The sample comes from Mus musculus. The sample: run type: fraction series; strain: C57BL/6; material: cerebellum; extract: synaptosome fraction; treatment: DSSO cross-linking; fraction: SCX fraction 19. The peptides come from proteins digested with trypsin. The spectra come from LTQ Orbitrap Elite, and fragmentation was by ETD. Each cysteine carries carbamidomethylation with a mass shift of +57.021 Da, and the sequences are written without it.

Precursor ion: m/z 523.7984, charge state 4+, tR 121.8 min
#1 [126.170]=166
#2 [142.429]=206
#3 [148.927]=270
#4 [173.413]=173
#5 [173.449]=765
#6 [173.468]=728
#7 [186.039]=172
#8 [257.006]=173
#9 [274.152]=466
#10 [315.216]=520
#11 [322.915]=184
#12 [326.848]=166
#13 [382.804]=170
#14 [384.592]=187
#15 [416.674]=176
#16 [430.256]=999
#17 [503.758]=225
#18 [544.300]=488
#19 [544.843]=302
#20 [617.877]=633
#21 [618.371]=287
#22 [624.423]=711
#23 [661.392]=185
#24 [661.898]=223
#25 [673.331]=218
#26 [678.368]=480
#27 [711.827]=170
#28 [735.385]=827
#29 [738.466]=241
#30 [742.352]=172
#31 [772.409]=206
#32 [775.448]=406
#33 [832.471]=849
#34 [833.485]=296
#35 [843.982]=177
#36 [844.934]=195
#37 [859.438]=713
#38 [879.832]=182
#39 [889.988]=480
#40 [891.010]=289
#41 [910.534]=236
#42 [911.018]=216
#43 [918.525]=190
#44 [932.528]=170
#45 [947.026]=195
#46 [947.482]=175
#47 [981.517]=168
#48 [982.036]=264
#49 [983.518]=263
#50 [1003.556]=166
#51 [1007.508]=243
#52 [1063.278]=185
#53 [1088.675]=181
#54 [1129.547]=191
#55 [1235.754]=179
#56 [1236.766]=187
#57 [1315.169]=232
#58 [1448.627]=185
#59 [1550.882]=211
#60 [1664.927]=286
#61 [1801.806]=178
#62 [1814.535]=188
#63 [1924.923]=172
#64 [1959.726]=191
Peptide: QQRNEVSFVIHNLPVLAK
Posterior probability: 0.99
Chemical formula: C94H154N28O26
Calculated monoisotopic mass: 2091.1589 Da
Precursor mass error: +2.7 ppm
Cleavages seen: 10 of 17
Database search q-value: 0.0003
Source protein: Selenide, water dikinase 1 (Sephs1, Q8BH69)
Protein's organism: Mus musculus
Assignments: z3 315.216 | z6 624.423 | z7 738.466 | z11^2 617.877 | z12^2 661.392 | z14^2 775.448 | z15^2 832.471 | c2 274.152 | c3 430.256 | c4 544.300 | c5 673.331 | c6 772.409 | c7 859.438 | c8^2 503.758 | c11^2 678.368 | c12^2 735.385 | c15^2 889.988 | z11+H 1235.754 | z12^2 M+1 661.898 | z11+H M+1 1236.766